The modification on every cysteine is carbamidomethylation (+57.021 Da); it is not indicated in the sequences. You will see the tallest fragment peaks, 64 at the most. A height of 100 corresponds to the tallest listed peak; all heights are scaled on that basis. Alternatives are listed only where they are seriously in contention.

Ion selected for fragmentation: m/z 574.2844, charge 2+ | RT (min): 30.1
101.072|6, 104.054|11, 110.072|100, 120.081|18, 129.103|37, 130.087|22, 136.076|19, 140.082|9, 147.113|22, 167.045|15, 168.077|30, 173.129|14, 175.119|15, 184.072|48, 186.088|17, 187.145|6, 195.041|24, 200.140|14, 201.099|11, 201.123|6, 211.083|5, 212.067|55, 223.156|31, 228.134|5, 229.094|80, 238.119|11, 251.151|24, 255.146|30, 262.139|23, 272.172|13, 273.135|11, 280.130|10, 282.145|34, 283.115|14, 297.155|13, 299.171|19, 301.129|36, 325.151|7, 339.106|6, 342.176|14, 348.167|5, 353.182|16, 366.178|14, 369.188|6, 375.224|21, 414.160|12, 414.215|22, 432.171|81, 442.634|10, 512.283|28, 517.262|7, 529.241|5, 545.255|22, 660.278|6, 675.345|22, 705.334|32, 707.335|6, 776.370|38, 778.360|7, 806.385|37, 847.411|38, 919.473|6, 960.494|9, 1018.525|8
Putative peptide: NNIMYHIDK (0.99)
PTMs: none
Elemental formula: C50H78N14O15S
Precursor error: +4.4 ppm
Cleavages seen: 8 of 8
Measured neutral mass: 1146.554 Da
Order not fixed by the main ion series: none
Fragment annotation:
101.072|6 [?], 104.054|11 [M immonium], 110.072|100 [H immonium], 120.081|18 [?], 129.103|37 [y1-H2O], 130.087|22 [y1-NH3], 136.076|19 [Y immonium], 140.082|9 [?], 147.113|22 [y1], 167.045|15 [?], 168.077|30 [?], 173.129|14 [?], 175.119|15 [?], 184.072|48 [?], 186.088|17 [?], 187.145|6 [?], 195.041|24 [?], 200.140|14 [?], 201.099|11 [a2], 201.123|6 [?], 211.083|5 [b2-H2O], 212.067|55 [b2-NH3], 223.156|31 [?], 228.134|5 [?], 229.094|80 [b2], 238.119|11 [?], 251.151|24 [?], 255.146|30 [?], 262.139|23 [y2], 272.172|13 [?], 273.135|11 [?], 280.130|10 [?], 282.145|34 [?], 283.115|14 [?], 297.155|13 [?], 299.171|19 [?], 301.129|36 [?], 325.151|7 [b3-NH3], 339.106|6 [?], 342.176|14 [b3], 348.167|5 [?], 353.182|16 [?], 366.178|14 [internal HID], 369.188|6 [?], 375.224|21 [y3], 414.160|12 [?], 414.215|22 [internal YHI], 432.171|81 [internal MYH], 442.634|10 [?], 512.283|28 [y4], 517.262|7 [y8++], 529.241|5 [internal YHID], 545.255|22 [internal IMYH], 660.278|6 [?], 675.345|22 [y5], 705.334|32 [?], 707.335|6 [?], 776.370|38 [?], 778.360|7 [?], 806.385|37 [y6], 847.411|38 [?], 919.473|6 [y7], 960.494|9 [?], 1018.525|8 [?]
Another precursor seems to contribute: QGLAAMSTNPR, charge 2, m/z 573.29; its peaks: y1 175.12, b2 186.09, y2 272.17, b3 299.17, y6 705.33, y7 776.37, y8 847.41, y9 960.49

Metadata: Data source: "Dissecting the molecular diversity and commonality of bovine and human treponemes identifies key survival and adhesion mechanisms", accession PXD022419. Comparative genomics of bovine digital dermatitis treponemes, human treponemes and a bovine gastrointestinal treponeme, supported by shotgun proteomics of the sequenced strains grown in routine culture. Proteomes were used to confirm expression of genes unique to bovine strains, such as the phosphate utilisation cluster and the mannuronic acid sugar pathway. Proteins were digested with trypsin. Data were collected on Q Exactive.